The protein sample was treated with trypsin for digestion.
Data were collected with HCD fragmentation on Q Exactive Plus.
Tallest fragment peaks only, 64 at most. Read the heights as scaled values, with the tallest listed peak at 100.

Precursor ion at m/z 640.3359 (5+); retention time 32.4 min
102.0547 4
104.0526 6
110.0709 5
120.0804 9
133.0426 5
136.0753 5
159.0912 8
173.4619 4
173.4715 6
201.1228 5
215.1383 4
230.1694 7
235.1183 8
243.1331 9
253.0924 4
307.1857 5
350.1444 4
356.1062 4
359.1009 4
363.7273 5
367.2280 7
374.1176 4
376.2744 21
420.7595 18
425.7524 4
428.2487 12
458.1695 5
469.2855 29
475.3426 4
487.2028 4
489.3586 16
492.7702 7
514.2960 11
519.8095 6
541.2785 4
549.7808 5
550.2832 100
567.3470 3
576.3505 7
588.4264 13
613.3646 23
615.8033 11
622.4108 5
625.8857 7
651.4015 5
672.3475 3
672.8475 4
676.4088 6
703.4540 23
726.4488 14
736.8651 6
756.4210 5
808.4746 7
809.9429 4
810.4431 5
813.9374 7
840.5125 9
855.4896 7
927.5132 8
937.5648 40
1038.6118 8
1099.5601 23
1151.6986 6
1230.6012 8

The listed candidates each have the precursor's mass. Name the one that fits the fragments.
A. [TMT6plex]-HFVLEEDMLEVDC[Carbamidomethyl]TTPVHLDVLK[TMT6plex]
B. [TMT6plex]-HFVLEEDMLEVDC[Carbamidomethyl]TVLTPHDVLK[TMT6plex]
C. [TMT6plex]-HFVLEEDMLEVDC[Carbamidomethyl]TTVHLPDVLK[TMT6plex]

(B)
How many b and y ions does each candidate match? 23 for A, 31 for B and 23 for C.

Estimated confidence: 99%
Labelled peaks: 102.05 (imm. E), 104.05 (imm. M), 110.07 (imm. H), 120.08 (imm. F), 133.04 (imm. C(cam)), 201.12 (int(TV)), 215.14 (int(LT)), 230.17 (tag ion), 235.12 (int(PH)), 243.13 (int(LE)), 253.09 (int(HD)), 307.19 (b3 2+), 350.14 (int(PHD)), 356.11 (int(EED-H2O)), 363.73 (b4 2+), 367.23 (b1), 374.12 (int(EED)), 376.27 (y1), 420.76 (y5 2+), 428.25 (b5 2+), 469.29 (y6 2+), 487.20 (int(LEED)), 489.36 (y2), 492.77 (b6 2+), 514.30 (b2), 519.81 (y7 2+), 541.28 (b7-H2O 2+), 550.28 (b7 2+), 567.35 (y8-H2O 2+), 576.35 (y8 2+), 588.43 (y3), 613.36 (b3), 615.80 (b8 2+), 625.89 (y9 2+), 672.35 (b9 2+), 672.85 (b9 2+ isotope), 676.41 (y10 2+), 703.45 (y4), 726.45 (b4), 736.87 (b10 2+), 756.42 (y11 2+), 813.94 (y12 2+), 840.51 (y5), 855.49 (b5), 937.56 (y6), 1038.61 (y7), 1099.56 (b7), 1151.70 (y8), 1230.60 (b8)